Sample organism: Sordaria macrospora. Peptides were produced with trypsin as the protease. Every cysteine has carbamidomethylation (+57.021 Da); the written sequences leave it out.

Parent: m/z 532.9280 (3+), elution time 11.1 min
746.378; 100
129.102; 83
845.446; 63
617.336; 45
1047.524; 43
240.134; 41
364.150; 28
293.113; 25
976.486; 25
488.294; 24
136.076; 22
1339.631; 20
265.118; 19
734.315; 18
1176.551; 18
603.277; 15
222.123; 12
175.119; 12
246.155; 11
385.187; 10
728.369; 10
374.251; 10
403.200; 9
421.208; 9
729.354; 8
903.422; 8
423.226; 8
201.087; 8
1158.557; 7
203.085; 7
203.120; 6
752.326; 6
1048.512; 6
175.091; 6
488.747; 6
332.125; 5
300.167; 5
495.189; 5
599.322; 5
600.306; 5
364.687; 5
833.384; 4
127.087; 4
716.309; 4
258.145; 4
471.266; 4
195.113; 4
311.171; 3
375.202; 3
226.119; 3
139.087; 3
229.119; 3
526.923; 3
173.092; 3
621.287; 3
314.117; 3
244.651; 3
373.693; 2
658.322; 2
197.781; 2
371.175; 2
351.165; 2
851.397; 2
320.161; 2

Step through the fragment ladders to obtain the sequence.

Neutral mass 1595.762 Da (precursor m/z 532.9280, 3+).

Take water plus a proton (19.018) as the start and read the y series from the C-terminus:
y1 175.119: +156.101 = R
y2 246.155: +71.036 = A
y3 374.251: +128.096 = K
y4 488.294: +114.043 = N
y5 617.336: +129.042 = E
y6 746.378: +129.042 = E
y7 845.446: +99.068 = V
y8 976.486: +131.040 = M
y9 1047.524: +71.038 = A
y11 1339.631: +292.107 = a gap that could be E + Y
The gap from the last y ion to the whole peptide (MH+) is 257.14, which corresponds to a gap that could be E + K, or R + T

b ladder as read from the N-terminus, with a proton (1.007) as the base:
b2 258.145: +257.138 = a gap that could be E + K, or R + T
b3 421.208: +163.063 = Y
b5 621.287: +200.079 = a gap that could be A + E
b6 752.326: +131.039 = M
b7 851.397: +99.071 = V

Between the cleavages of b 421.208 and y 1047.524, by the precursor mass: 129.04 = E

What the steps support is [gap 257.138]YEAMVEENKAR; they leave the rest open.

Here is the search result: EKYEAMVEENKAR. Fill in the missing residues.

- EK: calculated 257.138, observed 257.138
Calculated mass 1595.761 Da; observed 1595.762 Da.

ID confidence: very high, 99%
Peak identities:
- 136.076: immonium Y
- 173.092: int(EA-28)
- 175.091: int(AM-28)
- 175.119: y1
- 201.087: int(EA)
- 203.085: int(AM)
- 229.119: int(VE)
- 240.134: b2-18
- 244.651: y4^2
- 246.155: y2
- 258.145: b2
- 265.118: int(YE-28)
- 293.113: int(YE)
- 300.167: y5-18^2
- 314.117: int(EAM-18)
- 332.125: int(EAM)
- 364.150: int(YEA)
- 364.687: y6-18^2
- 373.693: y6^2
- 374.251: y3
- 403.200: b3-18
- 421.208: b3
- 423.226: y7^2
- 471.266: y4-17
- 488.294: y4
- 488.747: y8^2
- 495.189: int(YEAM)
- 526.923: precursor-18^3
- 599.322: y5-18
- 600.306: y5-17
- 603.277: b5-18
- 617.336: y5
- 621.287: b5
- 728.369: y6-18
- 729.354: y6-17
- 734.315: b6-18
- 746.378: y6
- 752.326: b6
- 833.384: b7-18
- 845.446: y7
- 851.397: b7
- 976.486: y8
- 1047.524: y9
- 1158.557: y10-18
- 1339.631: y11